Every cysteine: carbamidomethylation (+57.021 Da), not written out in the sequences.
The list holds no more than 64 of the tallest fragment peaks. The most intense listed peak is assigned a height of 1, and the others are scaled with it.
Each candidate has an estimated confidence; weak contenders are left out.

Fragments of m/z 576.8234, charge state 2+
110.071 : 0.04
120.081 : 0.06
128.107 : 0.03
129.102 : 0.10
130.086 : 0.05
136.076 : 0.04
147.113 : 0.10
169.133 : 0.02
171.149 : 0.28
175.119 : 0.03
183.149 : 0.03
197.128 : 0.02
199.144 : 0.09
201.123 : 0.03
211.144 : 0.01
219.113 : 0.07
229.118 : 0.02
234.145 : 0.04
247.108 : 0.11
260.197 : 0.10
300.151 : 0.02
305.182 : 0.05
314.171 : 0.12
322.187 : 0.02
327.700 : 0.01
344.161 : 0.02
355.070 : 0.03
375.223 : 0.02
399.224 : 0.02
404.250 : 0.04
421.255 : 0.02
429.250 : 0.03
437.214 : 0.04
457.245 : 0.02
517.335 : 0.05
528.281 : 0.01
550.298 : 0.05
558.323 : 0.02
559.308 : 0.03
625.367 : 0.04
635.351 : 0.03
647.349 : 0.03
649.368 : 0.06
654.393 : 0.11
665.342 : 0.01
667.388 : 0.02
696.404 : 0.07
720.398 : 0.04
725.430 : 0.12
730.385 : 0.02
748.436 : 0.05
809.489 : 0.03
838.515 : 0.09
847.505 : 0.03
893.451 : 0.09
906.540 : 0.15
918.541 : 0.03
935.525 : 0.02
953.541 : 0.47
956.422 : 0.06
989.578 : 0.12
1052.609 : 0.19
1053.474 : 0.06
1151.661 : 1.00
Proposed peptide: (+26)-YGPIAHIDLK (confidence 0.55)
Neutral mass: 1151.632 Da
Identified fragments: {"110.071": "Imm-H", "129.102": "y1-H2O", "130.086": "y1-NH3", "136.076": "Imm-Y", "147.113": "y1", "219.113": "a2", "247.108": "b2", "260.197": "y2", "322.187": "int. IAH", "344.161": "b3", "375.223": "y3", "429.250": "a4", "437.214": "int. AHID", "457.245": "b4", "528.281": "b5", "625.367": "y5", "647.349": "int. PIAHID", "665.342": "b6", "696.404": "y6", "809.489": "y7", "893.451": "b8", "906.540": "y8"}

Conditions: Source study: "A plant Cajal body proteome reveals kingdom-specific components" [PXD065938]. Sample origin: Nicotiana benthamiana. Experimental condition: material: leaf nuclear fractions and isolated Cajal bodies; extract: fluorescence-activated sorted nuclei and particles, crosslink reversed; method: label-free, Orbitrap Exploris 480, top20 HCD; pooled peak list. The protease here was trypsin. The software merged each recognised isotope cluster into one peak at charge 1.